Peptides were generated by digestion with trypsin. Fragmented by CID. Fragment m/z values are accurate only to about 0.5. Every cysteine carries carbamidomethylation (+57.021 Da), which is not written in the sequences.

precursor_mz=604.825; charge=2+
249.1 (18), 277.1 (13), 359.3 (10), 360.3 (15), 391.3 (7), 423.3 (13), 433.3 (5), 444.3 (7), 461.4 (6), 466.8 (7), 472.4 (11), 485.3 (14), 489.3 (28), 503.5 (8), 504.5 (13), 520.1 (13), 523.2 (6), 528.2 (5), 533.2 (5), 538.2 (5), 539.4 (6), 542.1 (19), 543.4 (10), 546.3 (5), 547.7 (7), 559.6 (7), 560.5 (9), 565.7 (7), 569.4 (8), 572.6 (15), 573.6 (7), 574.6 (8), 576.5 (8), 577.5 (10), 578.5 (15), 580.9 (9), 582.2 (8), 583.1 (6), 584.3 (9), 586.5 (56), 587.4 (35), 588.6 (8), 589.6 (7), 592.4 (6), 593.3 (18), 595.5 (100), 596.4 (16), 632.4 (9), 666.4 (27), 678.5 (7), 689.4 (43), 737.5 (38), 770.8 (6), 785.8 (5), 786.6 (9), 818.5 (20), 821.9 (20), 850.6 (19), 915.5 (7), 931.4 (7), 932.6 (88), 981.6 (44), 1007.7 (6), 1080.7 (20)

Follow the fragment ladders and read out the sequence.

Precursor at m/z 604.825 and 2+, hence neutral mass 1207.635 Da.

The y-ion series, read from the C-terminus, with a start of 19.018 (water plus a proton):
y? 423.3: +404.3 = a gap, left open
y? 538.2: +114.9 = D
y? 595.5: +57.3 = G
y? 666.4: +70.9 = A
y? 737.5: +71.1 = A
y? 850.6: +113.1 = L/I
y? 981.6: +131.0 = M
y? 1080.7: +99.1 = V
Taking the last y ion from MH+ leaves 127.9 = K/Q

b-ion ladder, read starting at the N-terminus, from a single proton (1.007):
b? 359.3: +358.3 = a gap, left open
b? 472.4: +113.1 = L/I
b? 543.4: +71.0 = A
b? 786.6: +243.2 = perhaps D + K/Q, or E + N, or G + W, or R + S (order unknown)
From the final b ion to the whole peptide (MH+ minus water): 404.0 = a gap, left open

So far the sequence reads (K/Q)VMLAAGD[404.3 Da], with masses in place of the unread parts. Read L as L or I.

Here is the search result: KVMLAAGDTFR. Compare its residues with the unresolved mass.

- TFR: calculated 404.217, observed 404.3
Whole peptide: calculated 1207.638 Da, measured 1207.635.

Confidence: 99%
Interpreted peaks:
b3: 359.3
y3: 423.3
b4: 472.4
y4: 538.2
b5: 543.4
a6: 586.5
y5: 595.5
y5 isotope: 596.4
y6: 666.4
y7: 737.5
b8: 786.6
y8: 850.6
y9: 981.6
y10: 1080.7